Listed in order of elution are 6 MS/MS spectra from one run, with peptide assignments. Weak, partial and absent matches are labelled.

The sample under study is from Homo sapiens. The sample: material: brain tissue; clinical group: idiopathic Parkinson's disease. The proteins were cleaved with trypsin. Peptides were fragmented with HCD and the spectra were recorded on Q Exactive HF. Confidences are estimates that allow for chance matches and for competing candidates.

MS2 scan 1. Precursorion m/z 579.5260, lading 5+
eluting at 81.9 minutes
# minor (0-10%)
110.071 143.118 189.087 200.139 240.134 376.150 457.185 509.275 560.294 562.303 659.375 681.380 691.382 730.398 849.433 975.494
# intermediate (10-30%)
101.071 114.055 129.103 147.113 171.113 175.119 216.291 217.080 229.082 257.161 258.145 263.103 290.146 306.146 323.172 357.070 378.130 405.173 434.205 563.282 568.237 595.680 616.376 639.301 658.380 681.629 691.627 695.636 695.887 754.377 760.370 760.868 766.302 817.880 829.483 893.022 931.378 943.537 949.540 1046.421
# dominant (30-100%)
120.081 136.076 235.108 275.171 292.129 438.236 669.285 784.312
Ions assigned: 147.113 y1 +K, 658.380 y6, 949.540 y8 +YK, 893.022 y17^2+, 595.680 y17^3+, 171.113 b2 +IG, 258.145 b3 +S, 129.103 y1-18, 240.134 b3-18, 143.118 a2, 101.071 immonium Q, 110.071 immonium H, 136.076 immonium Y
Leading candidate: IGSTENLKHQPGGGKVQIVYKPVDLSK via the M+1 peak, possible

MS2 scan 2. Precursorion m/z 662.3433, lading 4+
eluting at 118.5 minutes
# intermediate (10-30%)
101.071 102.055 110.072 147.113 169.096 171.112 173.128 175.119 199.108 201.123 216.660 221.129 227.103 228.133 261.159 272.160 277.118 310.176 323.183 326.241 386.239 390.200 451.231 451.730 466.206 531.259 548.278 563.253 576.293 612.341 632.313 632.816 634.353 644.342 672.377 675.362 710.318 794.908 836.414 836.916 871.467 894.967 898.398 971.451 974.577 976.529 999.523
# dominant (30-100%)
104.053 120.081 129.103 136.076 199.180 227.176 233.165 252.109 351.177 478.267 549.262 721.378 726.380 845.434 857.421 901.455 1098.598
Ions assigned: 147.113 y1 +K, 310.176 y2 +Y, 478.267 y4 +PA, 974.577 y9, 721.378 y13^2+, 794.908 y14^2+ +F, 845.434 y15^2+ +T, 894.967 y16^2+ +V, 386.239 b4, 612.341 b6 +PE, 726.380 b7 +N, 857.421 b8 +M, 129.103 y1-18, 836.916 y15-17^2+, 169.096 int PA, 171.112 int AV, 173.128 int VT-28, 199.108 int PE-28, 201.123 int VT, 227.103 int PE, 252.109 int NH, 101.071 immonium Q, 102.055 immonium E, 104.053 immonium M, 110.072 immonium H, 120.081 immonium F, 136.076 immonium Y
Leading candidate: KAVSPENMVTFSENHGVVIQPAYK via the M+1 peak, probable

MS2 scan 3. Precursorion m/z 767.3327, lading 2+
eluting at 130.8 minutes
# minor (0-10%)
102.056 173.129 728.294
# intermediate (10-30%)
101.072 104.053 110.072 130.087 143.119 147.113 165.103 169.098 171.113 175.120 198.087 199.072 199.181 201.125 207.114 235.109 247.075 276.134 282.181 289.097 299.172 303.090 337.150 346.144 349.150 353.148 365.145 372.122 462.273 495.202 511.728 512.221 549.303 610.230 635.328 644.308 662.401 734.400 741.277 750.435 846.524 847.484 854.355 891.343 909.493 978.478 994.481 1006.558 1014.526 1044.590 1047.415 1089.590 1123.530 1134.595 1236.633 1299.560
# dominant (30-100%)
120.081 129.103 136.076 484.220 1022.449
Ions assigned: 147.113 y1 +K, 495.202 y4 +CMN, 610.230 y5 +D, 741.277 y6 +M, 854.355 y7 +L, 1022.449 y9 +PA, 511.728 y9^2+, 1299.560 y12 +GGY, 235.109 b2 +FS, 349.150 b4 +GG, 512.221 b5 +Y, 129.103 y1-18, 130.087 y1-17, 207.114 a2, 484.220 a5, 282.181 int PAL, 365.145 int SGGY, 104.053 immonium M, 120.081 immonium F, 136.076 immonium Y
Leading candidate: FSGGYPALMDCMNK, confident

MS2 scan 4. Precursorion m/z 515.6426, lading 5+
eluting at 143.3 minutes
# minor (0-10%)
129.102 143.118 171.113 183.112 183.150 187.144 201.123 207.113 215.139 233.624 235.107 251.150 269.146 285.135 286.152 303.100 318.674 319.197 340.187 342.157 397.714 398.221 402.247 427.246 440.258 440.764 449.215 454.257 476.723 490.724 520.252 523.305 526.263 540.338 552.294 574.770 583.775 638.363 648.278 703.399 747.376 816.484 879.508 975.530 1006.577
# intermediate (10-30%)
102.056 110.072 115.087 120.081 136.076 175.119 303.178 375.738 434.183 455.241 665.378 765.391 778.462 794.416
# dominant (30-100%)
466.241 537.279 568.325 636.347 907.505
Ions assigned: no assignments
Leading candidate: no peptide assigned

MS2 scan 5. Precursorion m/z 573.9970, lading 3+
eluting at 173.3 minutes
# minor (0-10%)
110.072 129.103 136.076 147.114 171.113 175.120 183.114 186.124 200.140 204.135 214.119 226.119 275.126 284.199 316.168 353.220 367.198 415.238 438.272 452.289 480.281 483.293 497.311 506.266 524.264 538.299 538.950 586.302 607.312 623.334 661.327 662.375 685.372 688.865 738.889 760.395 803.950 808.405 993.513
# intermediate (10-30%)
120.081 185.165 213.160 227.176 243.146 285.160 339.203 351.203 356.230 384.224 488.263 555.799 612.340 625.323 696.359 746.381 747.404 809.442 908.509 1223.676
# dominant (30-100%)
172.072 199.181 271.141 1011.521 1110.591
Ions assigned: 147.114 y1 +K, 204.135 y2 +G, 351.203 y3 +F, 488.263 y4 +H, 625.323 y5 +H, 696.359 y6 +A, 809.442 y7 +L, 908.509 y8 +V, 1011.521 y9 +C, 506.266 y9^2+, 1110.591 y10 +V, 555.799 y10^2+, 1223.676 y11 +L, 612.340 y11^2+, 747.404 y14^2+ +GNV, 803.950 y15^2+ +L, 227.176 b2 +LL, 284.199 b3 +G, 497.311 b5 +NV, 129.103 y1-18, 186.124 y2-18, 738.889 y14-17^2+, 480.281 b5-17, 199.181 a2, 171.113 int LG, 172.072 int GN, 185.165 int VL-28, 213.160 int VL, 214.119 int NV, 271.141 int GNV, 275.126 int HH, 316.168 int LVC, 384.224 int LGNV, 415.238 int VLVC, 110.072 immonium H, 120.081 immonium F
Leading candidate: LLGNVLVCVLAHHFGK, confident

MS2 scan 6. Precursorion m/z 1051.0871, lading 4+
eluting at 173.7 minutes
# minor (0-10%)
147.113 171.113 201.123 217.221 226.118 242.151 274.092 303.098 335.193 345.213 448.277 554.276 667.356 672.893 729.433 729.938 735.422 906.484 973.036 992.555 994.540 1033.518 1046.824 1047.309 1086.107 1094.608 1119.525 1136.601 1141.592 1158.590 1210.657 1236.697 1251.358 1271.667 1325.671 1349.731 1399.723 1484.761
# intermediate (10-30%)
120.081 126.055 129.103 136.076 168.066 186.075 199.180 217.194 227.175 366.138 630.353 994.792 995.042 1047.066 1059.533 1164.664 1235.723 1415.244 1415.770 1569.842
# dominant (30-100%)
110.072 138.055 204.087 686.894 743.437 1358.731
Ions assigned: 147.113 y1 +K, 335.193 y3 +TS, 448.277 y4 +L, 735.422 y7 +STV, 992.555 y10 +ASV, 1086.107 y21^2+, 1358.731 y26^2+, 994.540 y38^4+, 227.175 b2 +LL, 554.276 b5 +SHC, 667.356 b6 +L, 1164.664 b11, 1235.723 b12 +A, 686.894 b13^2+ +H, 743.437 b14^2+ +L, 129.103 y1-18, 1349.731 y26-18^2+, 199.180 a2, 1046.824 prec-17^4+, 171.113 int AV, 201.123 int LS, 110.072 immonium H, 120.081 immonium F, 994.792 y38^4+ M+1, 995.042 y38^4+ M+2, 1047.066 prec-17^4+ M+1, 1047.309 prec-17^4+ M+2
Leading candidate: LLSHCLLVTLAAHLPAEFTPAVHASLDKFLASVSTVLTSK, probable